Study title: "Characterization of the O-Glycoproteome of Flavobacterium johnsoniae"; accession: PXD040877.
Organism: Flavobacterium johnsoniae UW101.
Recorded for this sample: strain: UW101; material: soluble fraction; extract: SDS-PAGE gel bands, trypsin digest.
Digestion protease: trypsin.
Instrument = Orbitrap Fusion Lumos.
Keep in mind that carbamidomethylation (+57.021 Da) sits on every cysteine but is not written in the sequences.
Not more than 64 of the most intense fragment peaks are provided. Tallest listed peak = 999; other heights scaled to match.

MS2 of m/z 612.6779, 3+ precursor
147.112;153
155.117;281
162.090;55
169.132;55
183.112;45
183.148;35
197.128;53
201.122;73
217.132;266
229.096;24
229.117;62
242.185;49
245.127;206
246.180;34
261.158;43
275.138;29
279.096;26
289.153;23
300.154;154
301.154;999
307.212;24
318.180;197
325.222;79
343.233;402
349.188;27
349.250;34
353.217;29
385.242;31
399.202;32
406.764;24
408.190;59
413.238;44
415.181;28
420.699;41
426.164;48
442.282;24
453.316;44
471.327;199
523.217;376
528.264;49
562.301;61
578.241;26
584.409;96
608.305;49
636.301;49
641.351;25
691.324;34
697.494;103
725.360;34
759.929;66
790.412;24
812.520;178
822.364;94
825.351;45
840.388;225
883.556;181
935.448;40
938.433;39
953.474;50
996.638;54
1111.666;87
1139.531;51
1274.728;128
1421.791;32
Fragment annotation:
147.11 → y1
162.09 → a1
169.13 → internal PV-CO
197.13 → internal PV
201.12 → internal DL-CO
217.13 → internal PF-CO
229.12 → internal DL
242.19 → internal IK
245.13 → internal PF
246.18 → y2
279.10 → internal YD
300.15 → internal DLA
301.15 → b2-NH3
318.18 → b2
325.22 → y3-H2O
343.23 → y3
349.25 → y6++
406.76 → y7++
408.19 → internal PFY
413.24 → internal LADL
415.18 → internal DLAD
420.70 → b6++
426.16 → internal FYD
442.28 → y8++
453.32 → y4-H2O
471.33 → y4
523.22 → internal PFYD
562.30 → b4
584.41 → y5
636.30 → internal PFYDL
697.49 → y6
725.36 → b5
759.93 → y13++
812.52 → y7
840.39 → b6
883.56 → y8
953.47 → b7
996.64 → y9
1111.67 → y10
1139.53 → b9
1274.73 → y11
1421.79 → y12
Likeliest peptide: (+26)-YKPFYDLADLIKPVK 0.85
Modifications: an acetaldehyde adduct on the N-terminus
Monoisotopic mass: 1835.0233 Da
Error: -6.2 ppm
Matched intensity: 83%
Bonds covered: 13 of 14
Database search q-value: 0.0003
Protein: Trans-aconitate 2-methyltransferase (Fjoh_3939, A5FCX3)
Location: 16-30
Species: Flavobacterium johnsoniae
Neutral mass: 1835.012 Da
Stretches of unproven order: Y1-K2